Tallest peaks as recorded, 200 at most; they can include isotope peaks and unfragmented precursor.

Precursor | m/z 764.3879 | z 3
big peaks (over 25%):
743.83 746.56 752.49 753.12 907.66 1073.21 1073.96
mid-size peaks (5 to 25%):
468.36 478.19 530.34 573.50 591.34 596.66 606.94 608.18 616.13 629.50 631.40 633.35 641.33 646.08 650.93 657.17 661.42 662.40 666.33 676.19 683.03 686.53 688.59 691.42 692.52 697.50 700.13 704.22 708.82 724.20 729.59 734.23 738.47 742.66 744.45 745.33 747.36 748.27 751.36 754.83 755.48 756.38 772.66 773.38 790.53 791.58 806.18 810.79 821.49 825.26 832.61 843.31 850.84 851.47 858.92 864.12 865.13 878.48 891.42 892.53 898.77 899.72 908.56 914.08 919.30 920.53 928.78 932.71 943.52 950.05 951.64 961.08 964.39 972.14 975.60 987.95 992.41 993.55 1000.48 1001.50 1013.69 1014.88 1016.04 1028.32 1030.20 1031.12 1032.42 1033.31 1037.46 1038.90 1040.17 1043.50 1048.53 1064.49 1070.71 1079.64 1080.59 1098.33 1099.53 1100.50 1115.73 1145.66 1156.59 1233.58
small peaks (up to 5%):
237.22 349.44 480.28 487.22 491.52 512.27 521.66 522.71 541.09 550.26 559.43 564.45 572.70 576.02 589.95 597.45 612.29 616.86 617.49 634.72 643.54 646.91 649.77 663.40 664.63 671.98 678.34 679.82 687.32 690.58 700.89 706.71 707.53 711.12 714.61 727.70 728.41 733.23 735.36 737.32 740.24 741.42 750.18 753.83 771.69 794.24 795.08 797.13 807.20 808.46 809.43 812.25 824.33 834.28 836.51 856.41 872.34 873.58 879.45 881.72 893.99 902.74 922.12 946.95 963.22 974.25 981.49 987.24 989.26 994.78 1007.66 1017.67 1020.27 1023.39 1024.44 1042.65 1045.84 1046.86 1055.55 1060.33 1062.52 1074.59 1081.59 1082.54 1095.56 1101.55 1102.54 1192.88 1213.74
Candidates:
1. LIDSEGEQAGVLSTTQALEMAK	fairly high
Modified residues: none | Elemental formula: C96H163N25O37S | Monoisotopic mass: 2290.1362 Da | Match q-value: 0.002 | Measured neutral mass: 2290.142 Da
Marked peaks:
478.19	y4+
591.34	y5+
606.94	b12++
662.40	y6+
663.40	y6+ iso1
742.66	b15-H2O++
744.45	b7+
745.33	b7+ iso1
850.84	b17++
891.42	y8+
907.66	b18++
943.52	b9+
972.14	b19++
975.60	y19++
1000.48	b10+
1037.46	b20++
1073.21	b21++
1099.53	b11+
1100.50	b11+ iso1

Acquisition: Organisms in this study: Bathymodiolus thermophilus and Bathymodiolus azoricus. Experimental condition: material: gill tissue. Digestion of the proteins employed trypsin. Expect fragment mass errors of up to 0.5 m/z.